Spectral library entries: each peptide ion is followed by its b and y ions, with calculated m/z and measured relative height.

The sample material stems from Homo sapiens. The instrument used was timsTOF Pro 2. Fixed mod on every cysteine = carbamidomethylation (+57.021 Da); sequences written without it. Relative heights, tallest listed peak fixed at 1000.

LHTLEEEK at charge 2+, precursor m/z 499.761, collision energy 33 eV
352.198 : 727 b3 | 405.198 : 83 y3 | 534.241 : 477 y4 | 594.325 : 424 b5 | 748.372 : 1000 y6 | 852.410 : 182 b7

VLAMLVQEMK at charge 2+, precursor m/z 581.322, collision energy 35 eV
213.160 : 211 b2 | 278.153 : 215 y2 | 284.197 : 285 b3 | 407.196 : 241 y3 | 415.237 : 304 b4 | 535.254 : 296 y4
634.323 : 219 y5 | 747.407 : 248 y6 | 755.448 : 244 b7 | 878.447 : 285 y7 | 949.485 : 1000 y8 | 1062.569 : 37 y9

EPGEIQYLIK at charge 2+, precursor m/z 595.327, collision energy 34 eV
260.197 : 1000 y2 | 373.281 : 706 y3 | 536.344 : 422 y4 | 664.403 : 941 y5 | 777.487 : 529 y6 | 817.373 : 314 b7
906.529 : 559 y7 | 963.551 : 392 y8 | 1043.541 : 598 b9

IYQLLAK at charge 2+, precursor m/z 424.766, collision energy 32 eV
331.234 : 643 y3 | 405.213 : 393 b3 | 444.318 : 1000 y4 | 518.297 : 286 b4 | 572.377 : 991 y5 | 735.440 : 375 y6

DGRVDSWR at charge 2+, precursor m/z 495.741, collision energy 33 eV
428.225 : 677 b4 | 448.230 : 500 y3 | 543.252 : 729 b5 | 563.257 : 594 y4 | 630.284 : 1000 b6 | 662.326 : 740 y5
816.363 : 646 b7

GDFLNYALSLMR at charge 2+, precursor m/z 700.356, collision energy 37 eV
320.124 : 339 b3 | 419.243 : 194 y3 | 433.208 : 194 b4 | 506.276 : 606 y4 | 547.251 : 279 b5 | 619.360 : 545 y5
690.397 : 1000 y6 | 710.314 : 630 b6 | 853.460 : 218 y7 | 967.503 : 400 y8 | 981.468 : 376 b9 | 1080.587 : 358 y9
1227.655 : 200 y10

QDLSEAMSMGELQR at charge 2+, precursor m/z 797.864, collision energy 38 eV
244.093 : 794 b2 | 303.178 : 1000 y2 | 357.177 : 833 b3 | 416.262 : 500 y3 | 444.209 : 471 b4 | 573.251 : 88 b5
602.326 : 726 y5 | 644.289 : 323 b6 | 733.366 : 490 y6 | 820.398 : 559 y7 | 951.439 : 510 y8 | 1022.476 : 441 y9
1151.518 : 216 y10 | 1238.550 : 579 y11 | 1351.634 : 422 y12 | 1466.661 : 108 y13

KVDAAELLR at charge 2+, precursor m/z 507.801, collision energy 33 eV
343.198 : 750 b3 | 401.287 : 500 y3 | 485.272 : 606 b5 | 530.330 : 212 y4 | 601.367 : 731 y5 | 614.314 : 250 b6
672.404 : 558 y6 | 787.431 : 1000 y7 | 886.499 : 635 y8

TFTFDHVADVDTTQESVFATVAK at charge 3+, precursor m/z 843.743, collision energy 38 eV
249.123 : 417 b2 | 317.218 : 93 y3 | 350.171 : 472 b3 | 418.266 : 463 y4 | 489.303 : 500 y5 | 540.290 : 639 y10^2+
567.267 : 213 b10^2+ | 590.814 : 889 y11^2+ | 612.266 : 602 b5 | 624.780 : 750 b11^2+ | 636.372 : 741 y6 | 641.338 : 204 y12^2+
735.440 : 1000 y7 | 749.325 : 833 b6 | 822.472 : 491 y8 | 848.394 : 509 b7 | 919.431 : 83 b8 | 951.515 : 593 y9
1034.458 : 194 b9 | 1079.573 : 352 y10 | 1133.526 : 444 b10 | 1248.553 : 213 b11 | 1349.601 : 213 b12

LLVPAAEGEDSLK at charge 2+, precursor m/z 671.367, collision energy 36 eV
227.175 : 477 b2 | 260.197 : 132 y2 | 326.244 : 156 b3 | 347.229 : 226 y3 | 423.297 : 226 b4 | 462.256 : 239 y4
565.371 : 123 b6 | 591.298 : 128 y5 | 648.320 : 284 y6 | 777.362 : 831 y7 | 848.400 : 379 y8 | 919.437 : 403 y9
1016.490 : 1000 y10 | 1115.558 : 354 y11 | 1228.642 : 161 y12

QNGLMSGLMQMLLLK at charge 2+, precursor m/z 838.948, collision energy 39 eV
243.109 : 1000 b2 | 373.281 : 725 y3 | 486.365 : 465 y4 | 544.255 : 394 b5 | 617.405 : 708 y5 | 631.287 : 520 b6
745.464 : 362 y6 | 801.392 : 276 b8 | 876.505 : 331 y7 | 932.433 : 189 b9 | 989.589 : 433 y8 | 1046.610 : 339 y9
1133.642 : 559 y10 | 1264.683 : 480 y11 | 1377.767 : 504 y12 | 1548.831 : 71 y14

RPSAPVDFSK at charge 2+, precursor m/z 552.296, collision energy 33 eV
234.145 : 472 y2 | 381.213 : 693 y3 | 412.230 : 465 b4 | 496.240 : 87 y4 | 509.283 : 220 b5 | 608.352 : 740 b6
692.361 : 291 y6 | 723.378 : 1000 b7 | 763.398 : 417 y7 | 850.430 : 465 y8 | 870.447 : 291 b8 | 947.483 : 402 y9
957.479 : 551 b9

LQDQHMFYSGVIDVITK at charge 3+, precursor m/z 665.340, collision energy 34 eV
248.160 : 1000 y2 | 357.177 : 836 b3 | 361.245 : 627 y3 | 450.705 : 918 b7^2+ | 460.313 : 673 y4 | 466.277 : 991 y9^2+
485.235 : 491 b4 | 532.237 : 791 b8^2+ | 575.340 : 582 y5 | 604.264 : 782 b10^2+ | 622.294 : 482 b5 | 653.798 : 882 b11^2+
688.424 : 563 y6 | 753.335 : 336 b6 | 787.492 : 754 y7 | 817.388 : 800 b14^2+ | 819.421 : 527 y14^2+ | 844.514 : 473 y8
876.935 : 563 y15^2+ | 900.403 : 464 b7 | 931.546 : 882 y9 | 940.964 : 909 y16^2+ | 1063.467 : 773 b8 | 1094.609 : 109 y10
1150.499 : 555 b9 | 1207.520 : 409 b10 | 1241.678 : 409 y11 | 1372.718 : 191 y12

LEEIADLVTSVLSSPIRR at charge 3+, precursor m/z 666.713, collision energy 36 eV
243.134 : 1000 b2 | 372.177 : 388 b3 | 414.756 : 589 y7^2+ | 507.806 : 604 y9^2+ | 541.357 : 612 y4 | 558.330 : 612 y10^2+
607.864 : 465 y11^2+ | 664.406 : 620 y12^2+ | 721.920 : 814 y13^2+ | 757.438 : 713 y14^2+ | 784.409 : 372 b7 | 813.981 : 651 y15^2+
878.502 : 542 y16^2+ | 943.023 : 760 y17^2+ | 1115.653 : 287 y10